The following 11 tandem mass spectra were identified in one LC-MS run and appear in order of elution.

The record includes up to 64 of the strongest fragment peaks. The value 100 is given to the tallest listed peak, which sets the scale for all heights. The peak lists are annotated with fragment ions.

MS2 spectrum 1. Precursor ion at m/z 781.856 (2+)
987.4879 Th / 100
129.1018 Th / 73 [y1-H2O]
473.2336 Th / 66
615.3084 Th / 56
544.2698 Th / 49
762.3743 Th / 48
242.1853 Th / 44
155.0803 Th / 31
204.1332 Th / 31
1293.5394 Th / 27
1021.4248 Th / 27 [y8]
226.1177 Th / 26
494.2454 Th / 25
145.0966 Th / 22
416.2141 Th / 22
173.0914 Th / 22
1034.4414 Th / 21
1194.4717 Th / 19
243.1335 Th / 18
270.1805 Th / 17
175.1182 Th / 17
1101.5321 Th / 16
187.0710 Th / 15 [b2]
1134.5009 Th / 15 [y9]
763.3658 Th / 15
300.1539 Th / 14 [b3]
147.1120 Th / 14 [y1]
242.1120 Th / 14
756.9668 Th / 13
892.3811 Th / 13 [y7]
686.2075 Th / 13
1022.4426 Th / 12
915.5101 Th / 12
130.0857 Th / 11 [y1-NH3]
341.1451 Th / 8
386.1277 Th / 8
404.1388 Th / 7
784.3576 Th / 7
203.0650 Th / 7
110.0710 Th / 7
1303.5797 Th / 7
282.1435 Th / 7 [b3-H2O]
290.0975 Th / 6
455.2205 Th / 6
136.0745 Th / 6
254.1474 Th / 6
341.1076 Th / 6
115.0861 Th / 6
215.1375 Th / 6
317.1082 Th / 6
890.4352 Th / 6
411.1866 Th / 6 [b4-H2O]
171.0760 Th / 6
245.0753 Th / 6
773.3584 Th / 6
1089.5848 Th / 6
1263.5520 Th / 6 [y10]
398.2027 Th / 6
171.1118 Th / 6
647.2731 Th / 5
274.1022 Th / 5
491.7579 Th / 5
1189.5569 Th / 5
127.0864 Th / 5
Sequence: EGLEIEEDEDEKK, 0.90

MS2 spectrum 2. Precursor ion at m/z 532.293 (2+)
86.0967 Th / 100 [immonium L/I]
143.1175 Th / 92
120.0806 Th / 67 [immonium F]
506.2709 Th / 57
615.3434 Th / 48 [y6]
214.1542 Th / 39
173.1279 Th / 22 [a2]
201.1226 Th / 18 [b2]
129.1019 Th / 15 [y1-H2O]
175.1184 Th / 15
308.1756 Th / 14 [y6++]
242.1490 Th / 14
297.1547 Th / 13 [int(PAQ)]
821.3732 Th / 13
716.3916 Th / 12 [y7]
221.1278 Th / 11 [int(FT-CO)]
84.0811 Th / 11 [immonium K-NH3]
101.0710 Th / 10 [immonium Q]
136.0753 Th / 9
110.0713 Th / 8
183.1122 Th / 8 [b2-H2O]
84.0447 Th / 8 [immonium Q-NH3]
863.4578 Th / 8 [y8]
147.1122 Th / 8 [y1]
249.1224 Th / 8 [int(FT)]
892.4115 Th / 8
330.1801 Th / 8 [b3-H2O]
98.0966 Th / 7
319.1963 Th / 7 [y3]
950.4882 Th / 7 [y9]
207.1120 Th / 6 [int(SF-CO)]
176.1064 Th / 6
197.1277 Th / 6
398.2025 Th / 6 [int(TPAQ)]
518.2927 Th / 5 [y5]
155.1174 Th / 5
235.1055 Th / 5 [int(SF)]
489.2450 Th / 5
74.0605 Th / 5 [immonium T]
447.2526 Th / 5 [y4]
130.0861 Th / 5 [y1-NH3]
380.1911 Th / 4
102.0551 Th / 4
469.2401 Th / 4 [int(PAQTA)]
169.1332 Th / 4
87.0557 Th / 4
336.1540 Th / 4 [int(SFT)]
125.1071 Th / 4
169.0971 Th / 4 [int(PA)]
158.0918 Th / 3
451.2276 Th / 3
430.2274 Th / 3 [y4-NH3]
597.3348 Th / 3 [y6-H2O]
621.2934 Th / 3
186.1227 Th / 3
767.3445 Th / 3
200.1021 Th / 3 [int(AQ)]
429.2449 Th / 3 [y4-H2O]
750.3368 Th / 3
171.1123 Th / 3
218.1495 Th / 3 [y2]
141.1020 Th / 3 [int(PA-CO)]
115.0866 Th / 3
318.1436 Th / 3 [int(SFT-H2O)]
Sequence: LSFTPAQTAK, 0.99

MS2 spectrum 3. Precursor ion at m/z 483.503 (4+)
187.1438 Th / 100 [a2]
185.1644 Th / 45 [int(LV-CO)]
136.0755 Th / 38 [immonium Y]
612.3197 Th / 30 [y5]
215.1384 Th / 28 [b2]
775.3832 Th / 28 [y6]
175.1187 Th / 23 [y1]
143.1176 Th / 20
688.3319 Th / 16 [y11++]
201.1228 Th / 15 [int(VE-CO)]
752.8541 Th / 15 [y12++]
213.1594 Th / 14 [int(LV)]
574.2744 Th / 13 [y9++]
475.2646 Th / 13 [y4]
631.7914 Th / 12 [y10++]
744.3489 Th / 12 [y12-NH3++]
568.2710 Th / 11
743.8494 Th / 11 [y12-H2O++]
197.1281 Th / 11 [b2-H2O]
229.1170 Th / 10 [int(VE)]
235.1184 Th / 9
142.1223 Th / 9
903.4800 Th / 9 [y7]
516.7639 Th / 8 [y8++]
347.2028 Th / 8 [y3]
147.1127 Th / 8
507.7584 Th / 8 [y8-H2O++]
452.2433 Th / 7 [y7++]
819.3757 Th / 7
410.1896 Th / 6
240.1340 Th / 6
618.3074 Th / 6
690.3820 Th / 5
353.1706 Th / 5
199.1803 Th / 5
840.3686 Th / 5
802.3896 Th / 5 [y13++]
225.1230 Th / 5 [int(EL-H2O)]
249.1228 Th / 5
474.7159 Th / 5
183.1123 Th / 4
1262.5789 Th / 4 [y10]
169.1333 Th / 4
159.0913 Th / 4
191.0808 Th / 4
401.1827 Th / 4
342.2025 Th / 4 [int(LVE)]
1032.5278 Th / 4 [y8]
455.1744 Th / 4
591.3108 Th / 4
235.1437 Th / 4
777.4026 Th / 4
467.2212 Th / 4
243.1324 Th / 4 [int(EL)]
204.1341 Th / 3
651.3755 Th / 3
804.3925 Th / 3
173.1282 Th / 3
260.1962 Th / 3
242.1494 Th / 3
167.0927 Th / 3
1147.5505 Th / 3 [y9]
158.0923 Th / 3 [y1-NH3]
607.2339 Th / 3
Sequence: TILVELDDEKYHQTAR, 0.99

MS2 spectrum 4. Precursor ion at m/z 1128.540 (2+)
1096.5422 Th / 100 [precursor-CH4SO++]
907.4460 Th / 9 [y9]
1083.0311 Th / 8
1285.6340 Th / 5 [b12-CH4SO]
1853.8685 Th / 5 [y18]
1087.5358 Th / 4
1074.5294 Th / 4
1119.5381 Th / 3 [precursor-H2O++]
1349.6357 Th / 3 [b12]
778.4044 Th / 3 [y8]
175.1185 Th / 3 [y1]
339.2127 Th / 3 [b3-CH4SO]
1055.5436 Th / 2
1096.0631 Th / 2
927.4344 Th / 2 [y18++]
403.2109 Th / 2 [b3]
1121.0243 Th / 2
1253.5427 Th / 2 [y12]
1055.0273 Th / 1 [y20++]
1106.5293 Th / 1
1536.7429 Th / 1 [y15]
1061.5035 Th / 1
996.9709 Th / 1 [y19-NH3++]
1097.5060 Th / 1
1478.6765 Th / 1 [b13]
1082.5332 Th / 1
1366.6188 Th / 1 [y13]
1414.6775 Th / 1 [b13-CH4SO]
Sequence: M(+15.99)VRPGYGLLAC(+57.02)DESTGTVGTR, 0.90

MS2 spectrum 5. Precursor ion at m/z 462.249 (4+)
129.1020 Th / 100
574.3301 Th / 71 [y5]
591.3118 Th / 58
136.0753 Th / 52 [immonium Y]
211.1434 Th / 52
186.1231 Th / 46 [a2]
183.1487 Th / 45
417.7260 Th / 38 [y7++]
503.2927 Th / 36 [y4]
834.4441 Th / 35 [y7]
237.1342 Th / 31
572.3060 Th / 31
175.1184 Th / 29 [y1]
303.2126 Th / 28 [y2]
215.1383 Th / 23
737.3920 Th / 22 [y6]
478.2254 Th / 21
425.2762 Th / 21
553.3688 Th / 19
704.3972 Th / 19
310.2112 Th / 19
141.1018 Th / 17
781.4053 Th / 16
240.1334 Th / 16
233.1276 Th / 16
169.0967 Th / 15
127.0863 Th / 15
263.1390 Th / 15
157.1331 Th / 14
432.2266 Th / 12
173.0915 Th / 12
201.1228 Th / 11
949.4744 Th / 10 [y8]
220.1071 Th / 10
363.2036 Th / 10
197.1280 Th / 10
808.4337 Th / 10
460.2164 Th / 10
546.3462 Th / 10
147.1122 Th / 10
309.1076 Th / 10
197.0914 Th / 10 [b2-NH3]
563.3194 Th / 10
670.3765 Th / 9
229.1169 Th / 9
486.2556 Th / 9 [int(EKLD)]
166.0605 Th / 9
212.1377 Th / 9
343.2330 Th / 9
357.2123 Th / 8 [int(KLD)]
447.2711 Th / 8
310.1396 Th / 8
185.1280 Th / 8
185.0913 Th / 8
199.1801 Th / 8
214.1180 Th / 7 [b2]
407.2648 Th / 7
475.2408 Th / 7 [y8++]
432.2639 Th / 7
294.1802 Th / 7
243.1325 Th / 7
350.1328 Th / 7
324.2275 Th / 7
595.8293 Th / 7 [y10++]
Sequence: NVEALEKLDPYAAEKR, 0.99

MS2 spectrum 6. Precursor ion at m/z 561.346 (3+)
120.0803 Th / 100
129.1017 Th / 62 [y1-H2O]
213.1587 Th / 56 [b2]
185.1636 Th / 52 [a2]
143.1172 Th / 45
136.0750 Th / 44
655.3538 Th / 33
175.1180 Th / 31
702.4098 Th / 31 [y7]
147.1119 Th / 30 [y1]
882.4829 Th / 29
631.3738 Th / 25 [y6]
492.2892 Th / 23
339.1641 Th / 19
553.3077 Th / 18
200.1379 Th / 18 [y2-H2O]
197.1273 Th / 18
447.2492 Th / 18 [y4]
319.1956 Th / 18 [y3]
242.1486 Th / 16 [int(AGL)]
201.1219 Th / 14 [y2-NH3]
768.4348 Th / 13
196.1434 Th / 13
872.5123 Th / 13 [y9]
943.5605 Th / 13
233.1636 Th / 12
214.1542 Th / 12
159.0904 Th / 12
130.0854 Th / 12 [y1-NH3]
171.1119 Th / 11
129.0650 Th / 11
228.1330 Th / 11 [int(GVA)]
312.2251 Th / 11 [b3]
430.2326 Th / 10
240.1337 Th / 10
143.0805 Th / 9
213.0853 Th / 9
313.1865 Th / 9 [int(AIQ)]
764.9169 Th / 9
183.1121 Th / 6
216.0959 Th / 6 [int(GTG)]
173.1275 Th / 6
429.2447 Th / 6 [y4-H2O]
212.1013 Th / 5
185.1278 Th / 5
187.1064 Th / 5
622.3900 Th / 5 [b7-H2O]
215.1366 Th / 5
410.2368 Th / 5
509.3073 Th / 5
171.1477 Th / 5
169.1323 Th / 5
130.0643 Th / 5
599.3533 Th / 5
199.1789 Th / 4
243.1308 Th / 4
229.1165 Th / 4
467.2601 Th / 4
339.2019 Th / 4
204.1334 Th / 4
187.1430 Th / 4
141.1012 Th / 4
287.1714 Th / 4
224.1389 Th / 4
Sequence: VLVIGTGVAGLAAIQTAK, 0.99

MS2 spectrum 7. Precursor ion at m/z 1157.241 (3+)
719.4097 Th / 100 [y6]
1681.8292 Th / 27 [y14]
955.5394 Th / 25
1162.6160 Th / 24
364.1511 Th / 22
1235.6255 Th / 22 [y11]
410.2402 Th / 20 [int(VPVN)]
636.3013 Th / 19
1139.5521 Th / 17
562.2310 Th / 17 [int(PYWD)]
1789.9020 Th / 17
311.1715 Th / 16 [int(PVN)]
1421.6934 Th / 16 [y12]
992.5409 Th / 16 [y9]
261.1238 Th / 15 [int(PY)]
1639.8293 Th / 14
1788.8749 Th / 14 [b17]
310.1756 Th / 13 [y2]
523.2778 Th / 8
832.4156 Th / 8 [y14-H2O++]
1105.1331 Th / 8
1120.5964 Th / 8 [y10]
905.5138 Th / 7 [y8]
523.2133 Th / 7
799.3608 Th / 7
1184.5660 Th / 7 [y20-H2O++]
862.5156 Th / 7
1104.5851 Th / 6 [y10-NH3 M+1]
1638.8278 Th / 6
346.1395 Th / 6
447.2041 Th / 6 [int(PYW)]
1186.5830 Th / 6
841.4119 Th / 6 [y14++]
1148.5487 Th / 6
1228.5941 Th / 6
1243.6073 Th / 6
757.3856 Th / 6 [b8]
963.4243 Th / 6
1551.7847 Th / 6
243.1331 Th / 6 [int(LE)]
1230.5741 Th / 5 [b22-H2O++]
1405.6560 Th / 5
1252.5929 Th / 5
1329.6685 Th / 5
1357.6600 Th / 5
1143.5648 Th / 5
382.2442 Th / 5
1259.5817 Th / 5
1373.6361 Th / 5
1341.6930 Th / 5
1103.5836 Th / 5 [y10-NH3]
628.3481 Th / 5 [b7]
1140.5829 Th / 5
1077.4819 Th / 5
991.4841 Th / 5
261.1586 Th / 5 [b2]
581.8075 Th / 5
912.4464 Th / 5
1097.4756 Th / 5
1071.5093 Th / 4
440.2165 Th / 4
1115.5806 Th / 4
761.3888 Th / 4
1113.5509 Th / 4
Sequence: FLGGGPVEAKQDFLEAEPYWDQSSVPVNVYK, 0.90

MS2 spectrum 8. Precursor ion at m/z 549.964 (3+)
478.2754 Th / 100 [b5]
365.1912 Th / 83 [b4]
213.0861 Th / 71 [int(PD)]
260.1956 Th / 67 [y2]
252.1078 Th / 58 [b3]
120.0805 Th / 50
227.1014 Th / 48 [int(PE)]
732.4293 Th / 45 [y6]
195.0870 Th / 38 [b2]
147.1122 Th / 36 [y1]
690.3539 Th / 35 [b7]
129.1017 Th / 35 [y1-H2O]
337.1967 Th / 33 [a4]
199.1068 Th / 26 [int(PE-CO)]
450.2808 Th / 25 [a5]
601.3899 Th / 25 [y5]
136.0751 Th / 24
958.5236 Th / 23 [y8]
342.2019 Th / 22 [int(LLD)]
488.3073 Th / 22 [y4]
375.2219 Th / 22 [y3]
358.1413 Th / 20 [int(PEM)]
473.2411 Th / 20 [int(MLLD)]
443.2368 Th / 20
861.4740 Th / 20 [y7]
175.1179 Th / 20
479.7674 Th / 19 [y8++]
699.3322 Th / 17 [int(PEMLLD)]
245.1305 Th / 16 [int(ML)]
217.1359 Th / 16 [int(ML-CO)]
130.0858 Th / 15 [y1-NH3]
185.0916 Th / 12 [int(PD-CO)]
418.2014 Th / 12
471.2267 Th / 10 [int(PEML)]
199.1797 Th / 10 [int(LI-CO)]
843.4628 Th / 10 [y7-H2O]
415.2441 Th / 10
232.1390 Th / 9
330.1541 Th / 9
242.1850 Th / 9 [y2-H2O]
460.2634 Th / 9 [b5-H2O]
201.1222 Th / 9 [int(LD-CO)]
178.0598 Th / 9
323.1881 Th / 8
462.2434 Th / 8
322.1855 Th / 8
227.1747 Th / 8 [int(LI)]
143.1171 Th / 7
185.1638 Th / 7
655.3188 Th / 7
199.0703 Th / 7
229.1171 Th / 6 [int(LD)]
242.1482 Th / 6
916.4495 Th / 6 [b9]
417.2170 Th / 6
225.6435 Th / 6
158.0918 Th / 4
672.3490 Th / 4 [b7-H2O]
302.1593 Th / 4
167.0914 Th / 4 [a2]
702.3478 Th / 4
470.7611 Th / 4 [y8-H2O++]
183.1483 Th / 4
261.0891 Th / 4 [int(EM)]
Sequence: GHGLIPDPEMLLDLK, 0.99

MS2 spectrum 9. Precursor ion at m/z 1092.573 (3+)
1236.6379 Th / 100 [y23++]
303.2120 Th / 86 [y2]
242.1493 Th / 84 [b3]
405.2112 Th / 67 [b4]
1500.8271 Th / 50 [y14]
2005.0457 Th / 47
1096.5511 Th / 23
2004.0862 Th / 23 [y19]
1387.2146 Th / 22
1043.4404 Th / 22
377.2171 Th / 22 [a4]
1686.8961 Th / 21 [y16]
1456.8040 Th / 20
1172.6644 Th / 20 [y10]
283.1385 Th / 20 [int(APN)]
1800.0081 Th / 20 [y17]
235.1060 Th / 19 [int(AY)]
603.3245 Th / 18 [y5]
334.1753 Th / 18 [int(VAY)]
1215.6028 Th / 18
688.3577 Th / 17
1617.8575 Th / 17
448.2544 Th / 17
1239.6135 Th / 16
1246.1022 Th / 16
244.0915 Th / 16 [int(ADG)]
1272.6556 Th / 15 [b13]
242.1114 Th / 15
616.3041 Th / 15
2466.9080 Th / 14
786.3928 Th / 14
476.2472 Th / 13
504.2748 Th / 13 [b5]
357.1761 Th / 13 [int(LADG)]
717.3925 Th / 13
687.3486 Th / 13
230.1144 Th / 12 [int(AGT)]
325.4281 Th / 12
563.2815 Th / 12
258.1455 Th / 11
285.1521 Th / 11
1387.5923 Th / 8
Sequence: AVAYVAGTAPNAWGFLADGATVTELLLQGDKR, 0.90

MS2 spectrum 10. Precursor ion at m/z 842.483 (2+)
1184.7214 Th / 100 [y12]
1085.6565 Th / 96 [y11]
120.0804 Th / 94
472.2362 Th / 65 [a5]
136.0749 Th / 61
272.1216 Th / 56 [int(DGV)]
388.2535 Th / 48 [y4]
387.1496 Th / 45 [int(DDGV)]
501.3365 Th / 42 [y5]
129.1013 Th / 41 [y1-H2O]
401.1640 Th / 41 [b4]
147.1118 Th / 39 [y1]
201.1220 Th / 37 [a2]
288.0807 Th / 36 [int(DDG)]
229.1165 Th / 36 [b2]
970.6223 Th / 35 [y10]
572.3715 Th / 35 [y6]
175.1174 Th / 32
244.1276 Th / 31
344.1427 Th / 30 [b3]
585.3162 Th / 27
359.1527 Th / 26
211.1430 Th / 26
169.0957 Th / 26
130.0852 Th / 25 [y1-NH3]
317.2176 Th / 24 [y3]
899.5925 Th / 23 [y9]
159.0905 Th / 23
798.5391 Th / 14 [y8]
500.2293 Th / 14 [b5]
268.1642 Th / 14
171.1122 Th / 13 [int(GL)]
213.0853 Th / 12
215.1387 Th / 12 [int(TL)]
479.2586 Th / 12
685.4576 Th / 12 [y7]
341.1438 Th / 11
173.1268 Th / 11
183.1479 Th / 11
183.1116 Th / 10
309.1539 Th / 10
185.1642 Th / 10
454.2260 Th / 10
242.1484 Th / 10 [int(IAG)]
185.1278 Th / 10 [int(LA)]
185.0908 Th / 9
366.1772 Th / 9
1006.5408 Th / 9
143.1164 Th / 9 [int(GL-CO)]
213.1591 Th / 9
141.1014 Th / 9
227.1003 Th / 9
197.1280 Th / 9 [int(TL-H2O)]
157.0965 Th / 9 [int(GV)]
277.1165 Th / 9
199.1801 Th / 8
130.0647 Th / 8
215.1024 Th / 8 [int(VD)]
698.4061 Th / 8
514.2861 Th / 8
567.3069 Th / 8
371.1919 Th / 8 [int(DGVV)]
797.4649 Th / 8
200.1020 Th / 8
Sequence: LDDGVVDATLLAIAGLK, 0.99

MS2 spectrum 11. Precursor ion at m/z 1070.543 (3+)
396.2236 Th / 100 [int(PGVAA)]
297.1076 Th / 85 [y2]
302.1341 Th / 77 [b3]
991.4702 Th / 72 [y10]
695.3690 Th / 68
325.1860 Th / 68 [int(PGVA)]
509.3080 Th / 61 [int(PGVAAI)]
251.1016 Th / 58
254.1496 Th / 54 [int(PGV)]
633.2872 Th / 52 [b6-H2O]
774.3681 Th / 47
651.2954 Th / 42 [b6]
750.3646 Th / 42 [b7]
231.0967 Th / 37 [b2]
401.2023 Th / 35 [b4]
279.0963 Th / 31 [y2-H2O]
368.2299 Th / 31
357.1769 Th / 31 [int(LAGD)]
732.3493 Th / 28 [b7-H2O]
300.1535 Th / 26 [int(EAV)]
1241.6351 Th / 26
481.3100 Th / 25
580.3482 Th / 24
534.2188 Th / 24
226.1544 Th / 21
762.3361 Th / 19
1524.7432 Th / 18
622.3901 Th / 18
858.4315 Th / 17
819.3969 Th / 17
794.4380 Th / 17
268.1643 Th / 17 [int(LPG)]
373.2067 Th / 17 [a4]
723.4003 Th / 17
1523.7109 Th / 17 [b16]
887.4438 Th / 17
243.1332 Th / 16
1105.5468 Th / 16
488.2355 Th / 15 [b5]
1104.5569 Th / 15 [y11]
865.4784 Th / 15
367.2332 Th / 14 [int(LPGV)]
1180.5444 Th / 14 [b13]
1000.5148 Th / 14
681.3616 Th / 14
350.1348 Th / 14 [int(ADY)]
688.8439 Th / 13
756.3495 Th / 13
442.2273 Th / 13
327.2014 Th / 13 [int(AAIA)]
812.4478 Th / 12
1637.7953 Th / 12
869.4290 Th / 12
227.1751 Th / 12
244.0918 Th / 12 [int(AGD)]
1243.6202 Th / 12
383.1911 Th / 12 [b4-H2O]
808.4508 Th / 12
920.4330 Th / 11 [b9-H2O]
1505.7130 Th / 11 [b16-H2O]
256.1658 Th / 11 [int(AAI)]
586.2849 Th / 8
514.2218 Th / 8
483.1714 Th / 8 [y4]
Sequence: TEAVSYVSTGGGATLELLAGDILPGVAAIADYD, 0.90

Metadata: The sample was obtained from Phaeodactylum tricornutum. Conditions of this sample: material: cells. The digestion used trypsin. Measurements were performed with Q Exactive Plus as the instrument.